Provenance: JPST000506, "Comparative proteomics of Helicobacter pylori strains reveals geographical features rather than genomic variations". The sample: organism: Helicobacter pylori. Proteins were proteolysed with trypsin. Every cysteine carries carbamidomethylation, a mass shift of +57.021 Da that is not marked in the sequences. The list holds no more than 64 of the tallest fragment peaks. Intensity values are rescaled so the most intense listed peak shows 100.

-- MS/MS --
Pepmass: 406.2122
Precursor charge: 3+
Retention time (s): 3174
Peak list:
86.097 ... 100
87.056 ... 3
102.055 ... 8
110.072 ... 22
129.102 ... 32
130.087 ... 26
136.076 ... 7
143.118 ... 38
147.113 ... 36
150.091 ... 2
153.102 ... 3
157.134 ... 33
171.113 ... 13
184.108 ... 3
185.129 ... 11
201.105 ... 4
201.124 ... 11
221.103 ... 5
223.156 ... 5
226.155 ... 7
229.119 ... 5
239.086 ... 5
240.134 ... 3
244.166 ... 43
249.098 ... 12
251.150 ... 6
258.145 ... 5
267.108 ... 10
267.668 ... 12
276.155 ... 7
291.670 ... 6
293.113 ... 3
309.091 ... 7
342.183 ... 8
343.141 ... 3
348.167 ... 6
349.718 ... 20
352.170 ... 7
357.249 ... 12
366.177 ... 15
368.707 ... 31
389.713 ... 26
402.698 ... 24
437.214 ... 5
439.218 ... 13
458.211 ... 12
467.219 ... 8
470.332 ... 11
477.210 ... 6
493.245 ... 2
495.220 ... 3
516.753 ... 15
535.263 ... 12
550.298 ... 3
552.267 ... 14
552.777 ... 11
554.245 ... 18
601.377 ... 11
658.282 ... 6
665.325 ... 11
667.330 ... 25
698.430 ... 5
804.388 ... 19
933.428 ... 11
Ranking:
1. LAVEHLDYEK (99%)
Modified residues: none
Precursor error: +1.0 ppm
Share of listed intensity explained: 70%
Organism: Helicobacter pylori
Precursor neutral mass: 1215.615 Da
Stretches of unproven order: none
Peak identities:
ion	m/z
Imm-L/I	86.097
Imm-E	102.055
Imm-H	110.072
y1-H2O	129.102
y1-NH3	130.087
Imm-Y	136.076
int. AV-CO	143.118
y1	147.113
a2	157.134
int. AV	171.113
b2	185.129
int. VE-CO	201.124
int. HL-CO	223.156
int. VE	229.119
int. EH-H2O	249.098
int. HL	251.150
y2-H2O	258.145
int. EH	267.108
y2	276.155
int. YE	293.113
int. VEH-H2O	348.167
int. VEH	366.177
b7^2+	389.713
y6^2+	402.698
int. AVEH	437.214
y3	439.218
y7-H2O^2+	458.211
y7^2+	467.219
int. EHLD	495.220
y8^2+	516.753
b5	550.298
y9^2+	552.267
y4	554.245
y5	667.330
y6	804.388
y7	933.428